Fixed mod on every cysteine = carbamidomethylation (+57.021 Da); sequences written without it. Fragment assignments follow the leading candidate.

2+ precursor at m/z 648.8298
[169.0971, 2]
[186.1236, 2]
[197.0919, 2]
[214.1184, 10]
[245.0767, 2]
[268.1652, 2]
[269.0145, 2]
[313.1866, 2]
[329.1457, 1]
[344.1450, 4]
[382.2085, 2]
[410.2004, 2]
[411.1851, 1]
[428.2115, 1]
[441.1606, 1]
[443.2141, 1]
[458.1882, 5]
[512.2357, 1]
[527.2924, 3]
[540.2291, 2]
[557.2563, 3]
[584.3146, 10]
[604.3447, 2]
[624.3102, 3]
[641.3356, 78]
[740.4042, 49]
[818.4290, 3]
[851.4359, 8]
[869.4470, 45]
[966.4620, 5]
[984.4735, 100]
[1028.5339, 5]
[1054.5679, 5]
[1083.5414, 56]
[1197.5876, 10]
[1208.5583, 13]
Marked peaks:
y5	527.29
y6	584.31
y7	641.34
y8	740.40
y9	869.45
y10	984.47
y11	1083.54
y12	1197.59
b2	214.12
b3	313.19
b4	428.21
b5	557.26
y7-NH3	624.31
y9-H2O	851.44
y10-H2O	966.46
b2-NH3	197.09
b4-H2O	410.20
b4-NH3	411.19
b5-NH3	540.23
a2	186.12
DE internal	245.08
NVD internal	329.15
VDE internal	344.15
VDEV internal	443.21
NVDE internal	458.19
Best match: VNVDEVGGE[Dehydrated]ALGR (85%)
Molecular formula: C54H89N17O20 | Monoisotopic mass: 1295.6470 Da | Error: -1.5 ppm | Share of listed intensity explained: 92% | Source protein: Hemoglobin subunit beta (HBB, P68871) | Organism: Homo sapiens | Precursor neutral mass: 1295.645 Da

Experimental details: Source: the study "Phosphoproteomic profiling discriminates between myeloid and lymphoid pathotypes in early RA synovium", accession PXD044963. The sample was obtained from Homo sapiens. Pilot study testing whether label-free phosphoproteome and total proteome profiling of small pre-treatment synovial biopsies from treatment-naive early rheumatoid arthritis patients can distinguish histological pathotypes and active kinase signalling. Eight biopsies were analysed, four of lymphoid and four of myeloid pathotype, and phosphosites were also correlated with clinical scores. The sample: material: synovial tissue biopsy; clinical group: rheumatoid arthritis, myeloid pathotype; treatment: none (treatment-naive); extract: total proteome. The sample was digested using trypsin. The spectra were recorded on Q Exactive.